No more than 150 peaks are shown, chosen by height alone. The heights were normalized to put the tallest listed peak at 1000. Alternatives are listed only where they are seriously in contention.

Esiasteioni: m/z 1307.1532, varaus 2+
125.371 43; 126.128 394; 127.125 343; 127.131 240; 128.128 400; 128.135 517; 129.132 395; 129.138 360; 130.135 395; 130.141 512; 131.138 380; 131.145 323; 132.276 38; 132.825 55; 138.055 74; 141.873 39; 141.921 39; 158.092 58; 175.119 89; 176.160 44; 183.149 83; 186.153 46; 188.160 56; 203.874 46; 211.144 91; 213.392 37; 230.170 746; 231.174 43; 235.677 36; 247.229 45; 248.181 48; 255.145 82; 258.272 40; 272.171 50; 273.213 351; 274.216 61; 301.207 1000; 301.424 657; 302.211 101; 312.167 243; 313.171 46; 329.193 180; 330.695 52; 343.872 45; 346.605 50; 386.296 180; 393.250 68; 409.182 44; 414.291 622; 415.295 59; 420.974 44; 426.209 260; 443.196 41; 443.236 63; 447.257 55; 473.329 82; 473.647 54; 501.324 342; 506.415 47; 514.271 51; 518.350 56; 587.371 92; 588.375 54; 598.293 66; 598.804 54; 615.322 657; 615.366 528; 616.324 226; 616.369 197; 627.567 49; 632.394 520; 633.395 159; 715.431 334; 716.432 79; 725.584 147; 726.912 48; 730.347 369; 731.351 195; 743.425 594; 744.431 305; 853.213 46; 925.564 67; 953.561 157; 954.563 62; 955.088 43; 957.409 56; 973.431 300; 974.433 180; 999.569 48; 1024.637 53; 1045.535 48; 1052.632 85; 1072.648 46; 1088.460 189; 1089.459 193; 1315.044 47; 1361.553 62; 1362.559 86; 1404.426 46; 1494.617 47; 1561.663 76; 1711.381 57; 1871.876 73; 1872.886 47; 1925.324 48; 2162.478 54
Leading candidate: [TMT6plex]-ALSNQPIVTVSADDQDDTANGPR (confidence 0.99)
Modifications: a TMT 6/10/11-plex tag on the N-terminus | Monoisotopic mass: 2612.2881 Da | Error: +1.4 ppm | Matched intensity: 80% | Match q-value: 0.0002 | Protein match: Cadherin-11 (Cdh11, P55288) | Position in protein: 504-526 | Taxon: Mus musculus | Order not fixed by the main ion series: P6-I7, T9-V10, S11-D13, Q15-D16
Matched peaks:
175.119 → y1
272.171 → y2
329.193 → y3
443.236 → y4
514.271 → y5
615.322 → y6
730.347 → y7
973.431 → y9
1088.460 → y10
1361.553 → y13
1561.663 → y15
301.207 → b1
414.291 → b2
501.324 → b3
615.366 → b4
743.425 → b5
953.561 → b7
1052.632 → b8
158.092 → y1-17
255.145 → y2-17
312.167 → y3-17
426.209 → y4-17
598.293 → y6-17
273.213 → a1
386.296 → a2
473.329 → a3
587.371 → a4
715.431 → a5
925.564 → a7
1024.637 → a8
183.149 → int(PI-28)
211.144 → int(PI)
230.170 → intact tag
126.128 → reporter
127.125 → reporter
127.131 → reporter
128.128 → reporter
128.135 → reporter
129.132 → reporter
129.138 → reporter
130.135 → reporter
130.141 → reporter
131.138 → reporter
131.145 → reporter
231.174 → intact tag isotope
274.216 → a1 isotope
302.211 → b1 isotope
313.171 → y3-17 isotope
415.295 → b2 isotope
588.375 → a4 isotope
616.324 → y6 isotope
616.369 → b4 isotope
716.432 → a5 isotope
731.351 → y7 isotope
744.431 → b5 isotope
954.563 → b7 isotope
974.433 → y9 isotope
1089.459 → y10 isotope
1362.559 → y13 isotope

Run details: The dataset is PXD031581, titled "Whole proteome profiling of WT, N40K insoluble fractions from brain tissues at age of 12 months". Organism(s): Mus musculus. For digestion, trypsin was used. Measured on Q Exactive HF (HCD).